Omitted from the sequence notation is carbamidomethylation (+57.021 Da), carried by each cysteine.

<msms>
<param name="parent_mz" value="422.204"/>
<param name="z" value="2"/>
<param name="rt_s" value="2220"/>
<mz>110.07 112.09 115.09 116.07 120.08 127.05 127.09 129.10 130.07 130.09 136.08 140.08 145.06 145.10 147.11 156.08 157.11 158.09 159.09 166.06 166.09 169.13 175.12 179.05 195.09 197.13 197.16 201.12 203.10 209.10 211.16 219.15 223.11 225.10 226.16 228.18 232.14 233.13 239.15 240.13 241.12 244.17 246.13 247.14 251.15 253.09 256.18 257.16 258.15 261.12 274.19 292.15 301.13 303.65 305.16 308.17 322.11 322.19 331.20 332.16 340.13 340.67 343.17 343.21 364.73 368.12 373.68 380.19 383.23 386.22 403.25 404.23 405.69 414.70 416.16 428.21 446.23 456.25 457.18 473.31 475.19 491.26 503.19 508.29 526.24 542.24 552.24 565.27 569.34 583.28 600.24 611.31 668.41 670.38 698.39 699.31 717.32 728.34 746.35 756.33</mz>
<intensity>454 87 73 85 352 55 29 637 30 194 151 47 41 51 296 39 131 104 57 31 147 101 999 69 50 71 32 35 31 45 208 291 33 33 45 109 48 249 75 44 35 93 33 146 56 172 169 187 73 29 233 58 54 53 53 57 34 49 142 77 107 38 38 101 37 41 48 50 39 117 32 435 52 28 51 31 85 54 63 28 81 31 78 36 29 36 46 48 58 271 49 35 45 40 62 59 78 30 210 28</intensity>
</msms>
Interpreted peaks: y1 +K at 147.11; y2 +P at 244.17; y3 +S at 331.20; y4 +D at 446.23; y5 +H at 583.28; y5^2+ at 292.15; y6 +Y at 746.35; y6^2+ at 373.68; b2 +PY at 261.12; b5 +HDS at 600.24; y1-18 at 129.10; y1-17 at 130.09; y2-18 at 226.16; y4-18 at 428.21; y5-18 at 565.27; y6-18 at 728.34; a2 at 233.13; int HDS-18 at 322.11; int HDS at 340.13; int YHD at 416.16; int YHDS at 503.19; immonium H at 110.07; immonium Y at 136.08
Proposed peptide: PYHDSPK
Posterior probability: 99%
Modifications: none
Elemental formula: C38H54N10O12
Calculated mass: 842.3923 Da
Termini: one end was not made by the enzyme
Residues whose order the peaks leave open: none

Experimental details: Proteins were digested with trypsin. Instrument: Orbitrap Exploris 480, HCD.